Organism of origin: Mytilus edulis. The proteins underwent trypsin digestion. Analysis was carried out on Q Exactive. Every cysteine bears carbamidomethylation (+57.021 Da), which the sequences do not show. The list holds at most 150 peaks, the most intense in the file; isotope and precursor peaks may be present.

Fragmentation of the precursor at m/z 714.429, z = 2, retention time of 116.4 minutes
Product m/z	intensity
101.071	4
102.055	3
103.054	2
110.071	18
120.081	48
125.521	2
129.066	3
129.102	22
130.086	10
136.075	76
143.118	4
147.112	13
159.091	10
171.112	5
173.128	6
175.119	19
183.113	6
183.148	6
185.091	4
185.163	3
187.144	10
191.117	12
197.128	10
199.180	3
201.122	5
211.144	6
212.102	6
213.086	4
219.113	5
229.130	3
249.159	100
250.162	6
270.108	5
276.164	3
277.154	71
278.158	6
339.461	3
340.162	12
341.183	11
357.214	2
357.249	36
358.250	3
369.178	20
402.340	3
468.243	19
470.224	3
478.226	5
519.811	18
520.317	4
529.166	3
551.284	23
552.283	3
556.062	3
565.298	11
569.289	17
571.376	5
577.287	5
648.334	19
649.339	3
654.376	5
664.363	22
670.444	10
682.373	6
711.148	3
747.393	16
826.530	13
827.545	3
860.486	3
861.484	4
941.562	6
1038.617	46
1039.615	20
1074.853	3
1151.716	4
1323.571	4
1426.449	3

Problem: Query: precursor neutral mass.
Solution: By the relation M = (m/z − 1.00728) × 2, M is 1426.843 Da.

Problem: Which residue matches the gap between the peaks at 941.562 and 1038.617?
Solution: The gap amounts to 97.055; the matching residue is proline (P) at residue mass 97.053.

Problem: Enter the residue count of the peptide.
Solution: Its length is 13 residues.

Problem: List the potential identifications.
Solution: YLIPDGVVTIPIK
Assignment confidence: high, 99%

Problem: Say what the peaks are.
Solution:
249.159	a2
136.075	immonium Y
277.154	b2
1038.617	y10
357.249	y3
129.102	y1-H2O
1039.615	y10 13C
369.178	int PDGV
468.243	int PDGVV
519.811	y10²⁺
569.289	int PDGVVT
147.112	y1
826.530	y8
670.444	y6
130.086	y1-NH3
250.162	a2 13C
183.113	int VT-H2O
941.562	y9
183.148	int IP-CO
211.144	int IP
278.158	b2 13C
173.128	int VT-CO
201.122	int VT
270.108	int PDG
571.376	y5
185.091	int PD-CO
1151.716	y11
213.086	int PD
520.317	y10²⁺ 13C
358.250	y3 13C
357.214	int GVVT

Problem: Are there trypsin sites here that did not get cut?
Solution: Missed sites: 0.

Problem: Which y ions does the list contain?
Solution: y1, y3, y5, y6, y8, y9, y10 and y11.

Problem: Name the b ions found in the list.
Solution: b2.

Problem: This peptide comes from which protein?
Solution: MACPF domain-containing protein (MEDL_68029, A0A8S3VGB3), residues 78 to 90 (other genes whose proteins hold it: 2).